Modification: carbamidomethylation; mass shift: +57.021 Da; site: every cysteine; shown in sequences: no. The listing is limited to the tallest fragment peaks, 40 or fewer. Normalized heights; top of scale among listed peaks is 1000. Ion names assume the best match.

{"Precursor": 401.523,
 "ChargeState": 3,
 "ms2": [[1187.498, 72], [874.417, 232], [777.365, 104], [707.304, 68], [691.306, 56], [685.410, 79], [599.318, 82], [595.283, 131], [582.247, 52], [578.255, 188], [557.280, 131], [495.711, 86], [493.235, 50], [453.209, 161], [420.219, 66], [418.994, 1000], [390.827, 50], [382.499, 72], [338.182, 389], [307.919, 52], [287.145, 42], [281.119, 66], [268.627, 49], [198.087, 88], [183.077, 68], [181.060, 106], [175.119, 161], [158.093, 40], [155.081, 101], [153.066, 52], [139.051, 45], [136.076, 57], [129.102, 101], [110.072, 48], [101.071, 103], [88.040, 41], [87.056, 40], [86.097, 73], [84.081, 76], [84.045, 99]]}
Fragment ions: 874.417 = y8, 175.119 = y1, 557.280 = y5, 777.365 = y7, 101.071 = Imm-Q, 84.045 = Imm-E-H2O, 183.077 = b2-H2O, 420.219 = y4, 136.076 = Imm-Y, 110.072 = Imm-H, 158.093 = y1-NH3
Interpretation: EAQPGYHSTGR (confidence 0.99)
Modified residues: none
Elemental formula: C50H75N17O18
Calculated mass: 1201.5476 Da
Bond coverage: 5 of 10
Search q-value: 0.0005
Source protein: FAD-dependent catabolic D-arginine dehydrogenase DauA (dauA, Q9HXE3)
Position in protein: 34-44

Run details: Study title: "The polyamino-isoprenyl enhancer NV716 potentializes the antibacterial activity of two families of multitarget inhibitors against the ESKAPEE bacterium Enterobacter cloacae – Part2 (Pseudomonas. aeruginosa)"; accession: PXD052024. Sample from Pseudomonas aeruginosa BWHPSA046. Lysate (1 mg/mL) incubated with CyC32yne 200 µM or DMSO overnight; click reaction with desthiobiotin-PEG3-azide; acetone precipitation; streptavidin enrichment; in-gel trypsin digestion; nanoLC-MS/MS on Q Exactive Plus (HCD). Recorded for this sample: strain: PAO1; material: total cell lysate; extract: streptavidin enrichment of desthiobiotin-clicked proteins. Protease: trypsin. The data come from Q Exactive Plus. Fragments with a clear isotope pattern were recalculated as singly charged ions.